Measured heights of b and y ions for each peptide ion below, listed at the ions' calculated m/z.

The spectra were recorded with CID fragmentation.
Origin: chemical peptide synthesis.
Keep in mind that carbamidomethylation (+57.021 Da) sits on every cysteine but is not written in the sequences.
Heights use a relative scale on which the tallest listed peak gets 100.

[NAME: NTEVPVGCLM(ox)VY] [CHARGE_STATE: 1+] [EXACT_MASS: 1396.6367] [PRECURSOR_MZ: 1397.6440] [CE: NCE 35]
M/Z  I (%)  assignment
701.300  2  y5
758.321  4  y6
857.382  2  b8
954.442  100  y8
970.466  5  b9
1053.511  14  y9
1117.502  9  b10
1182.553  2  y10
1216.570  33  b11
1283.601  1  y11
END

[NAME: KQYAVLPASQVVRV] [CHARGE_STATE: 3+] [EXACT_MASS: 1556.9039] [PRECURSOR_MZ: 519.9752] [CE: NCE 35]
M/Z  I (%)  assignment
257.161  2  b2
274.187  13  y2
344.211  5  y6²⁺
352.211  16  b6²⁺
373.256  32  y3
400.737  8  b7²⁺
420.224  2  b3
428.256  100  y8²⁺
436.255  8  b8²⁺
472.324  17  y4
479.771  10  b9²⁺
484.798  16  y9²⁺
491.261  2  b4
534.332  1  y10²⁺
543.801  10  b10²⁺
590.330  20  b5
593.335  37  b11²⁺
600.383  8  y5
642.869  19  b12²⁺
687.415  10  y6
703.414  57  b6
720.920  32  b13²⁺
758.452  4  y7
855.505  11  y8
871.504  4  b8
END

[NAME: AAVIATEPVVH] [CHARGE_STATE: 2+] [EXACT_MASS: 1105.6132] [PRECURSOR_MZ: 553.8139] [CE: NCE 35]
M/Z  I (%)  assignment
242.150  27  b3
255.145  1  y2
354.214  1  y3
355.234  29  b4
426.271  51  b5
433.243  10  y8²⁺
451.266  55  y4
482.777  22  y9²⁺
518.295  3  y10²⁺
527.319  28  b6
580.309  29  y5
656.361  31  b7
681.357  100  y6
752.394  87  y7
753.414  31  b8
865.478  38  y8
951.551  2  b10
964.546  2  y9
END

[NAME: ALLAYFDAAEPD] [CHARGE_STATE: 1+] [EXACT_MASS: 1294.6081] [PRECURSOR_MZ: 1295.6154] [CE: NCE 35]
M/Z  I (%)  assignment
679.381  2  b6
794.408  4  b7
865.445  9  b8
936.483  19  b9
1065.525  100  b10
1162.578  2  b11
END

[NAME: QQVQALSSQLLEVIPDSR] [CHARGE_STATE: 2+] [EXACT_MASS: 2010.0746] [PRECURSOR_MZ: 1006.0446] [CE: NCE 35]
M/Z  I (%)  assignment
356.193  2  b3
377.178  2  y3
474.231  100  y4
555.289  1  b5
587.315  61  y5
668.373  4  b6
686.383  24  y6
755.405  2  b7
815.426  34  y7
842.437  2  b8
928.510  15  y8
942.015  1  y17²⁺
970.495  5  b9
1041.594  11  y9
1083.579  7  b10
1169.652  7  y10
1196.663  14  b11
1256.684  14  y11
1325.706  14  b12
1343.717  24  y12
1424.774  39  b13
1456.801  9  y13
1527.838  6  y14
1537.858  76  b14
1655.896  4  y15
1749.938  2  b16
1754.965  4  y16
1836.970  1  b17
END

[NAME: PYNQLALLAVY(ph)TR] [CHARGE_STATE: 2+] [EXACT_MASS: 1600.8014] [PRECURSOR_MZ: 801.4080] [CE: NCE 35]
M/Z  I (%)  assignment
261.123  3  b2
276.167  4  y2
375.166  12  b3
458.239  1  y7²⁺
503.225  17  b4
519.196  55  y3
614.328  3  y10²⁺
616.309  20  b5
618.265  48  y4
671.350  6  y11²⁺
687.346  19  b6
689.302  100  y5
752.882  4  y12²⁺
913.514  36  b8
915.470  52  y7
984.551  26  b9
986.507  74  y8
1083.620  22  b10
1099.591  23  y9
1227.650  2  y10
1326.649  4  b11
1341.693  12  y11
1427.697  2  b12
END

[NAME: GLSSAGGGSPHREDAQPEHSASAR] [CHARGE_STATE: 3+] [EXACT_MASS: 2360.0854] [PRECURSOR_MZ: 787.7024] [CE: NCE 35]
M/Z  I (%)  assignment
314.662  3  y6²⁺
333.188  1  y3
404.225  3  y4
416.214  2  b5
427.709  17  y8²⁺
473.235  1  b6
491.257  10  y5
527.257  14  y10²⁺
532.765  2  b12²⁺
584.771  2  y11²⁺
597.286  2  b13²⁺
628.316  15  y6
649.292  13  y12²⁺
654.800  15  b14²⁺
674.310  3  b9
690.319  15  b15²⁺
727.343  10  y13²⁺
754.348  73  b16²⁺
757.359  5  y7
771.363  3  b10
795.872  2  y14²⁺
844.398  35  y15²⁺
854.411  81  y8
867.396  6  b18²⁺
887.914  11  y16²⁺
908.422  5  b11
916.425  14  y17²⁺
935.925  10  b19²⁺
944.936  26  y18²⁺
973.447  100  y19²⁺
979.441  2  b20²⁺
982.470  5  y9
1008.965  26  y20²⁺
1014.960  1  b21²⁺
1052.481  18  y21²⁺
1053.507  20  y10
1093.994  2  b23²⁺
1095.997  24  y22²⁺
1168.534  2  y11
1193.566  2  b13
1308.593  12  b14
1379.630  3  b15
1507.688  7  b16
END

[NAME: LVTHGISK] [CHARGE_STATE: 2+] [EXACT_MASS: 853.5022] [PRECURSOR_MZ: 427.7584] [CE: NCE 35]
M/Z  I (%)  assignment
147.113  4  y1
213.160  19  b2
234.145  4  y2
271.158  1  y5²⁺
314.207  4  b3
321.682  37  y6²⁺
347.229  2  y3
354.706  2  b7²⁺
371.216  18  y7²⁺
404.250  11  y4
451.266  2  b4
508.288  2  b5
541.309  13  y5
621.372  6  b6
642.357  100  y6
708.404  5  b7
741.425  4  y7
END

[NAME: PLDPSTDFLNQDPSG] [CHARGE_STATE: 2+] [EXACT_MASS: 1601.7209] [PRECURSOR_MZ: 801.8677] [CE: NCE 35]
M/Z  I (%)  assignment
260.124  28  y3
326.171  20  b3
375.151  29  y4
503.210  14  y5
510.256  14  b5
611.304  22  b6
617.253  65  y6
726.330  35  b7
730.337  38  y7
873.399  41  b8
877.405  33  y8
986.483  100  b9
992.432  20  y9
1093.480  12  y10
1100.526  26  b10
1228.584  57  b11
1277.564  27  y12
1343.611  72  b12
END

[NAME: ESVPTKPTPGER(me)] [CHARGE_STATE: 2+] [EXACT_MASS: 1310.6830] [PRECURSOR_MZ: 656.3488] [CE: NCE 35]
M/Z  I (%)  assignment
189.135  2  y1
316.150  1  b3
399.727  9  y7²⁺
450.251  2  y8²⁺
469.253  1  b9²⁺
472.251  8  y4
498.777  100  y9²⁺
548.311  14  y10²⁺
573.299  3  y5
591.828  20  y11²⁺
642.346  3  b6
670.352  97  y6
798.447  10  y7
899.495  6  y8
996.547  27  y9
1123.563  5  b11
END

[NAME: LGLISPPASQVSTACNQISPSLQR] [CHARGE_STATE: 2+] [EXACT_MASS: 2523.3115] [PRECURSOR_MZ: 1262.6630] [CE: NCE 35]
M/Z  I (%)  assignment
600.346  11  y5
687.378  16  y6
800.462  4  y7
928.521  3  y8
964.546  1  b10
972.484  1  y18²⁺
1021.010  100  y19²⁺
1042.564  3  y9
1063.615  4  b11
1064.526  18  y20²⁺
1150.647  1  b12
1202.595  7  y10
1273.632  6  y11
1322.731  1  b14
1374.679  4  y12
1461.711  13  y13
1560.780  4  y14
1688.839  3  y15
1724.864  1  b17
1775.870  3  y16
1837.948  4  b18
1924.980  3  b19
1943.960  2  y18
END